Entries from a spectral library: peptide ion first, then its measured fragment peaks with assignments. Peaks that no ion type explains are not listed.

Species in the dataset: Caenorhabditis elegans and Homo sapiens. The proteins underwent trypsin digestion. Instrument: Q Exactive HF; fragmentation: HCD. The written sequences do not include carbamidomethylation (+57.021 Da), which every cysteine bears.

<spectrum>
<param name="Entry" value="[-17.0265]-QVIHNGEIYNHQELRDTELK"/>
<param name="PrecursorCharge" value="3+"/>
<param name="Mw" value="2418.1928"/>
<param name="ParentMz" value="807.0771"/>
<mass>242.187 252.108 260.197 301.117 433.257 461.252 490.288 547.295 575.294 634.834 699.346 700.326 743.399 761.361 773.381 801.399 874.456 922.957 965.461 971.472 979.985 1003.532 1048.513 1072.000 1080.497 1114.585 1131.589 1151.556 1268.645</mass>
<relInt>22 48 100 38 71 99 35 27 42 31 68 20 30 57 40 55 41 72 25 62 96 32 28 29 59 26 43 34 34</relInt>
<ion>"y2-H2O" "int(HN)" "y2" "int(NGE)" "a4" "b4" "y4" "a5" "b5" "y10^2+" "y17^3+" "b12-NH3^2+" "y6-H2O" "b7" "y12^2+" "precursor-NH3^3+" "b8" "y15^2+" "b16^2+" "y16-NH3^2+" "y16^2+" "y8" "y17^2+" "b18-NH3^2+" "b18^2+" "y9-NH3" "y9" "b10" "y10"</ion>
</spectrum>
How sure: 99%

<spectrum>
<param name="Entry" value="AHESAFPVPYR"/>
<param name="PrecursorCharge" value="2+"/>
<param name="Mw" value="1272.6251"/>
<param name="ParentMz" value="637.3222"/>
<mass>102.055 110.072 112.087 120.081 136.076 159.076 169.133 175.119 181.110 197.129 209.104 239.114 267.109 320.132 338.146 360.191 418.209 425.176 435.238 601.805 631.359 643.287 778.432 849.469 936.495 1047.518 1065.538</mass>
<relInt>13 43 6 21 31 8 7 42 20 8 100 6 12 7 30 32 16 7 14 8 29 7 14 15 44 7 55</relInt>
<ion>"immonium E" "immonium H" "immonium R-NH3" "immonium F" "immonium Y" "int(SA)" "int(PV-CO)" "y1" "a2" "int(PV)" "b2" "int(HE-CO)" "int(HE)" "b3-H2O" "b3" "int(VPY)" "y3-NH3" "b4" "y3" "y10^2+" "y5" "b6" "y6" "y7" "y8" "y9-H2O" "y9"</ion>
</spectrum>
How sure: 99%